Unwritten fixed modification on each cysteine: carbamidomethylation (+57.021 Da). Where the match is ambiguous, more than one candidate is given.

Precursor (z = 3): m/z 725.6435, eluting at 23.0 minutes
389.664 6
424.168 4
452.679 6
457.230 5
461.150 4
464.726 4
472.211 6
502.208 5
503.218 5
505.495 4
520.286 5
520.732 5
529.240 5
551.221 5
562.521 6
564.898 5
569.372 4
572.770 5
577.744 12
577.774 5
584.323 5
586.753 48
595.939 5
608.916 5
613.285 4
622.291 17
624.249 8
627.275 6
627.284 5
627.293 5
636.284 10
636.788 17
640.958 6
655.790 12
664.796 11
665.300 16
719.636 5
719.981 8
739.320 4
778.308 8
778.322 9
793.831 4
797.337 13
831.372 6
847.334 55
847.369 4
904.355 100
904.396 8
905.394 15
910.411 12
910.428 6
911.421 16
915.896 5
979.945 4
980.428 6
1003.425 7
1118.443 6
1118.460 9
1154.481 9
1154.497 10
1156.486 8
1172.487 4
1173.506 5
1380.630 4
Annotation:
y6	778.31
y6²⁺	389.66
y7 +S[Dehydrated]	847.33
y7²⁺	424.17
y8 +G	904.36
y8²⁺	452.68
y9 +V	1003.43
y9²⁺	502.21
y10 +D	1118.44
y11²⁺ +E	624.25
y14²⁺ +PEI	793.83
b4	461.15
b8²⁺	464.73
b9²⁺ +E	529.24
b10 +D	1172.49
b10²⁺	586.75
b11²⁺ +V	636.28
b12²⁺ +G	664.80
y10-NH3²⁺	551.22
b7-H2O	797.34
b8-H2O	910.41
b9-NH3²⁺	520.73
b10-H2O	1154.48
b10-H2O²⁺	577.74
b11-H2O²⁺	627.28
b12-H2O²⁺	655.79
parent-H2O³⁺	719.64
IEDV internal	457.23
b12²⁺ M+1	665.30
Candidate sequences:
#1 ESEDKPEIEDVGS[Dehydrated]DEEEEK (40%)
#2 something else (60%)

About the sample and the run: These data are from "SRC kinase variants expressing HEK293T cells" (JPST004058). The sample was sourced from Homo sapiens. Recorded for this sample: strain: HEK293T; material: cell lysate; extract: TiO2 phosphopeptide enrichment; genotype: GFP only (control). Enzyme: trypsin.